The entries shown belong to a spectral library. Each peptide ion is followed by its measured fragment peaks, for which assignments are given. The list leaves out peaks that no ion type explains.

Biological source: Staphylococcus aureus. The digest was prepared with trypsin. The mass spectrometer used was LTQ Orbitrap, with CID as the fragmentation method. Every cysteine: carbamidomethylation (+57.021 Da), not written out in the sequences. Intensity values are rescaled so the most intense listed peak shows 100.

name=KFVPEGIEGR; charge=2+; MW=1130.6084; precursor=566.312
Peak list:
232.14(5) y2
258.16(3) b2-18
259.14(3) b2-17
276.17(4) b2
347.24(2) a3
357.23(13) b3-18
358.21(3) b3-17
375.24(18) b3
379.20(6) y7^2
428.73(4) y8^2
531.29(4) y5
557.31(2) p-18^2
557.80(15) p-17^2
601.34(3) b5
660.33(2) y6
757.38(100) y7
856.45(25) y8
900.48(7) b8
1003.52(34) y9
Probability: 0.99

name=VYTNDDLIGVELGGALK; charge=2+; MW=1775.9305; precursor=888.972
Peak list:
388.26(2) y4
445.28(4) y5
558.36(8) y6
593.26(3) b5
687.40(31) y7
757.91(14) y15^2
786.47(8) y8
803.36(5) b7-18
804.35(5) b7-17
821.37(9) b7
839.44(4) y16^2
843.49(100) y9
879.97(32) p-18^2
916.44(13) b8-18
917.43(15) b8-17
934.45(19) b8
956.58(28) y10
991.47(5) b9
1069.66(9) y11
1072.53(6) b10-18
1090.54(16) b10
1184.69(11) y12
1219.58(5) b11
1299.72(6) y13
1332.67(5) b12
1389.68(4) b13
1413.76(6) y14
1514.81(7) y15
1630.83(5) b16
Probability: 0.99

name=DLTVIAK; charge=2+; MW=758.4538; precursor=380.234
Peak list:
201.12(32) a2
218.15(2) y2
229.12(29) b2
312.16(2) b3-18
330.17(4) b3
331.23(3) y3
371.23(100) p-18^2
411.22(1) b4-18
430.30(8) y4
524.31(1) b5-18
531.35(77) y5
613.36(1) b6
Probability: 0.98

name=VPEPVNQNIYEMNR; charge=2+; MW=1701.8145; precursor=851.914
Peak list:
326.17(5) b3
420.20(11) y3
423.22(4) b4
522.29(4) b5
549.25(19) y4
666.36(6) int. PVNQNI
680.33(5) y11-18^2
680.82(11) y11-17^2
689.33(100) y11^2
712.31(53) y5
793.87(7) y13-17^2
802.38(63) y13^2
825.39(17) y6
843.40(42) p-17^2
939.44(33) y7
974.49(5) b9-17
991.52(10) b9
1067.49(20) y8
1181.54(40) y9
1280.61(6) y10
1283.63(5) b11
1377.66(71) y11
1506.70(15) y12
Probability: 0.99